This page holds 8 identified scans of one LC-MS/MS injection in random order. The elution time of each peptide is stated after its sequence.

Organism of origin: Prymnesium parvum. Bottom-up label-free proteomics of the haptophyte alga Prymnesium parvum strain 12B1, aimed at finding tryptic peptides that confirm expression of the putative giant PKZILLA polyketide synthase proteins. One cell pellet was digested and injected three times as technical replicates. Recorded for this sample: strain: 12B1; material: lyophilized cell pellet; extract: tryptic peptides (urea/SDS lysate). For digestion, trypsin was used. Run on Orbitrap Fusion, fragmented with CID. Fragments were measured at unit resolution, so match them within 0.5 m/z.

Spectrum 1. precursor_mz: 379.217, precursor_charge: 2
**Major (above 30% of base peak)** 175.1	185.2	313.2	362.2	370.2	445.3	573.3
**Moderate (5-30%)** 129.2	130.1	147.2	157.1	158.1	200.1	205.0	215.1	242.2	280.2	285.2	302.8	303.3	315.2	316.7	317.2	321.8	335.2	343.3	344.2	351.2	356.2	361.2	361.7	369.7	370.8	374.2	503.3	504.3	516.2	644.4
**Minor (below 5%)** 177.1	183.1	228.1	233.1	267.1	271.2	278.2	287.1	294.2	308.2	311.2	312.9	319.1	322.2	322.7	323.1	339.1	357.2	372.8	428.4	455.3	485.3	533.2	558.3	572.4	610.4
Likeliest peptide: LAGAAAQR, strong, 95%
Ion assignments: 175.1 (y1 +R); 303.3 (y2 +Q); 374.2 (y3 +A); 445.3 (y4 +A); 516.2 (y5 +A); 573.3 (y6 +G); 644.4 (y7 +A); 185.2 (b2 +LA); 242.2 (b3 +G); 313.2 (b4 +A); 455.3 (b6 +AA); 157.1 (a2 or y1-H2O); 285.2 (y2-H2O or a4); 370.2 (precursor-H2O++)
Retention time: 7.6 min

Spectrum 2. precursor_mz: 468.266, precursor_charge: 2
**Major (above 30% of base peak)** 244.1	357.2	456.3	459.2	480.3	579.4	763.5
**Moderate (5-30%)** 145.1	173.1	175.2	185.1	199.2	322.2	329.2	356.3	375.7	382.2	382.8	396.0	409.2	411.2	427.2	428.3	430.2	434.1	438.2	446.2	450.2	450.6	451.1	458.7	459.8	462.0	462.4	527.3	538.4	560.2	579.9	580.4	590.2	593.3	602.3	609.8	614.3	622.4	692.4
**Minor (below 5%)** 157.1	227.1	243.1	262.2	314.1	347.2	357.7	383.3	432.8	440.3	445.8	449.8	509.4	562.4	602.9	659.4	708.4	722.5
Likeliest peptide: TAAIVASFR, very strong, 99%
Ion assignments: 175.2 (y1 +R); 322.2 (y2 +F); 409.2 (y3 +S); 480.3 (y4 +A); 579.4 (y5 +V); 692.4 (y6 +I); 763.5 (y7 +A); 382.2 (y7++); 173.1 (b2 +TA); 244.1 (b3 +A); 357.2 (b4 +I); 456.3 (b5 +V); 527.3 (b6 +A); 157.1 (y1-H2O); 438.2 (b5-H2O); 509.4 (b6-H2O); 145.1 (a2); 329.2 (a4); 428.3 (a5); 459.2 (precursor-H2O++)
Retention time: 58.3 min

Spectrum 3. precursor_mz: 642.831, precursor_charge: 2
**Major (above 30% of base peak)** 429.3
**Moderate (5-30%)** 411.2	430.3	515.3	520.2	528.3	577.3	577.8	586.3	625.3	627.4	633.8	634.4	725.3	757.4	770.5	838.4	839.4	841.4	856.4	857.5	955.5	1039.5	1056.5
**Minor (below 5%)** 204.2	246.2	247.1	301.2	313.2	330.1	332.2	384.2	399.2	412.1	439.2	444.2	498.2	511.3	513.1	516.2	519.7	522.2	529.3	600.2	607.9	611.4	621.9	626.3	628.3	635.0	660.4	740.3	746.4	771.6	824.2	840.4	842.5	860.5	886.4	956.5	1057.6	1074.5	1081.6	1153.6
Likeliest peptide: MPTNAELVPGAGK, very strong, 99%
Ion assignments: 204.2 (y2 +GK); 332.2 (y4 +GA); 429.3 (y5 +P); 528.3 (y6 +V); 770.5 (y8 +EL); 841.4 (y9 +A); 955.5 (y10 +N); 1056.5 (y11 +T); 1153.6 (y12 +P); 577.3 (y12++); 330.1 (b3 +MPT); 444.2 (b4 +N); 515.3 (b5 +A); 757.4 (b7 +EL); 856.4 (b8 +V); 1081.6 (b11 +PGA); 411.2 (y5-H2O); 511.3 (y6-NH3); 1039.5 (y11-NH3); 498.2 (b5-NH3); 627.4 (b6-NH3); 740.3 (b7-NH3); 838.4 (b8-H2O); 839.4 (b8-NH3); 633.8 (precursor-H2O++); 430.3 (y5 isotope); 516.2 (b5 isotope); 529.3 (y6 isotope); 628.3 (b6-NH3 isotope); 771.6 (y8 isotope); 840.4 (b8-NH3 isotope); 842.5 (y9 isotope); 857.5 (b8 isotope); 956.5 (y10 isotope); 1057.6 (y11 isotope)
Retention time: 56.4 min

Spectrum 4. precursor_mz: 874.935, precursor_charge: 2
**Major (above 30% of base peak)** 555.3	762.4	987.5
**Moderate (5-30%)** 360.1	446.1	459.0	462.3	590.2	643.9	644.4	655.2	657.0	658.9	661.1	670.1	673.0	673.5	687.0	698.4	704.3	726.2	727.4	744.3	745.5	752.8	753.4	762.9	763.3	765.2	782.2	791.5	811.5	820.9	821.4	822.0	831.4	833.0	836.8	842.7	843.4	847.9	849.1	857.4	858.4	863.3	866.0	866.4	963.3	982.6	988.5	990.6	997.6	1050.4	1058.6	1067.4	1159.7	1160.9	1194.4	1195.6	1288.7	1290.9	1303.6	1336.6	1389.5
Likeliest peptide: M(ox)VLTETAPGETVESIR, very strong, 99%
Ion assignments: 704.3 (y6); 987.5 (y9 +PGE); 1058.6 (y10 +A); 1159.7 (y11 +T); 1288.7 (y12 +E); 360.1 (b3 +M(ox)VL); 590.2 (b5 +TE); 762.4 (b7 +TA); 744.3 (b7-H2O); 831.4 (a8); 866.0 (precursor-H2O++); 988.5 (y9 isotope)
Retention time: 71.6 min

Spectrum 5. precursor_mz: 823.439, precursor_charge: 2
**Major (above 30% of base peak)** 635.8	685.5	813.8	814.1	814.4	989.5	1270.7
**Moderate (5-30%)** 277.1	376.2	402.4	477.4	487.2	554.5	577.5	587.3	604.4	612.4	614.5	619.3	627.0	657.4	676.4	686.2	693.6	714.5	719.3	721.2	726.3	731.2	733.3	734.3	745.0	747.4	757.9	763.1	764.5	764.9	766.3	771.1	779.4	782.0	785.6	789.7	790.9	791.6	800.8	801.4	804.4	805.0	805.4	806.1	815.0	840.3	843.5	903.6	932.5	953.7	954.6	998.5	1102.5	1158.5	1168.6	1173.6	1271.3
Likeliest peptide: FEVPAIGAQESLEKK, very strong, 99%
Ion assignments: 604.4 (y5); 932.5 (y8 +AQE); 989.5 (y9 +G); 1173.6 (y11 +AI); 1270.7 (y12 +P); 635.8 (y12++); 685.5 (y13++ +V); 277.1 (b2 +FE); 376.2 (b3 +V); 657.4 (b6 +PAI); 714.5 (b7 +G); 843.5 (y7-H2O); 587.3 (y11++ or y5-NH3); 814.4 (precursor-H2O++)
Retention time: 75.5 min

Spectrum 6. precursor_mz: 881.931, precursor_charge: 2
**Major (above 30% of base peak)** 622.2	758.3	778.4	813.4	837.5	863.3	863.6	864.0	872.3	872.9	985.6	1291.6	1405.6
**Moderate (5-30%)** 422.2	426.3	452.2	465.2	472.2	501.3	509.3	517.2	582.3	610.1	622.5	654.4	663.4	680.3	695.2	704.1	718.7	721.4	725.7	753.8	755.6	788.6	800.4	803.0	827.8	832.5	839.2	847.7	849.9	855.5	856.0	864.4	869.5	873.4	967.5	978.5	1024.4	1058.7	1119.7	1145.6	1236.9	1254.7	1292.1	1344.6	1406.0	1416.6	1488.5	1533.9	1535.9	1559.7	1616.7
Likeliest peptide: TQQNPESTVGVLSM(ox)AGK, very strong, 99%
Ion assignments: 422.2 (y4); 509.3 (y5 +S); 622.2 (y6 +L); 721.4 (y7 +V); 778.4 (y8 +G); 978.5 (y10 +TV); 1291.6 (y13 +PES); 1405.6 (y14 +N); 1533.9 (y15 +Q); 472.2 (b4); 985.6 (b9); 1254.7 (b12 +GVL); 1488.5 (b14 +SM(ox)); 1559.7 (b15 +A); 1616.7 (b16 +G); 680.3 (b6-H2O); 1024.4 (b10-H2O); 872.9 (precursor-H2O++)
Retention time: 64.0 min

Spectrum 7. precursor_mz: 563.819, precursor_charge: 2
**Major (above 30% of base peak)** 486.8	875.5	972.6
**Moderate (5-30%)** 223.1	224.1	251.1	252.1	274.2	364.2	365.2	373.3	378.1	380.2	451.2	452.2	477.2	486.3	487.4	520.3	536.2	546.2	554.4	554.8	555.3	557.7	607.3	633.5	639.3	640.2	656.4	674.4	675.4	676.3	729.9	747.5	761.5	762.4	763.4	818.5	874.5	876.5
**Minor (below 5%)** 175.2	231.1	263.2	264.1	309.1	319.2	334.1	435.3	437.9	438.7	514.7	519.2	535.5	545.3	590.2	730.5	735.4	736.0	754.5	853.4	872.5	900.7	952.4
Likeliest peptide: GPPGANLFVVR, very strong, 99%
Ion assignments: 175.2 (y1 +R); 274.2 (y2 +V); 373.3 (y3 +V); 520.3 (y4 +F); 633.5 (y5 +L); 747.5 (y6 +N); 818.5 (y7 +A); 875.5 (y8 +G); 972.6 (y9 +P); 486.8 (y9++); 535.5 (y10++ +P); 252.1 (b3 +GPP); 309.1 (b4 +G); 380.2 (b5 +A); 607.3 (b7 +NL); 754.5 (b8 +F); 730.5 (y6-NH3); 477.2 (b6-NH3); 590.2 (b7-NH3); 554.8 (precursor-H2O++); 876.5 (y8 isotope)
Retention time: 80.6 min

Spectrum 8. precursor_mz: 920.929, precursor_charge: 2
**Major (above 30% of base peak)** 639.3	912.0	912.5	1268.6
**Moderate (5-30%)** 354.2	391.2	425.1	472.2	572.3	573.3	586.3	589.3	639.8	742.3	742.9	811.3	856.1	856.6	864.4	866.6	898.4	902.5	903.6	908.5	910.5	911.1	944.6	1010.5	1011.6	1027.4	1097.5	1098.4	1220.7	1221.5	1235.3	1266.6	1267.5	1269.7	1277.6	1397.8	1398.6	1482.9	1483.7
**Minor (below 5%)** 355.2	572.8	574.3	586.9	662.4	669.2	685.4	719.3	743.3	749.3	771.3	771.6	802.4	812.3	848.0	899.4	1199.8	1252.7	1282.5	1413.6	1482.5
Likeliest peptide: QGEEELKYC(cam)DSLLEK, very strong, 99%
Ion assignments: 589.3 (y5); 864.4 (y7 +C(cam)D); 1027.4 (y8 +Y); 1268.6 (y10 +LK); 1397.8 (y11 +E); 572.3 (y5-NH3); 1010.5 (y8-NH3); 669.2 (b6-NH3); 912.0 (precursor-H2O++); 1269.7 (y10 isotope)
Retention time: 69.1 min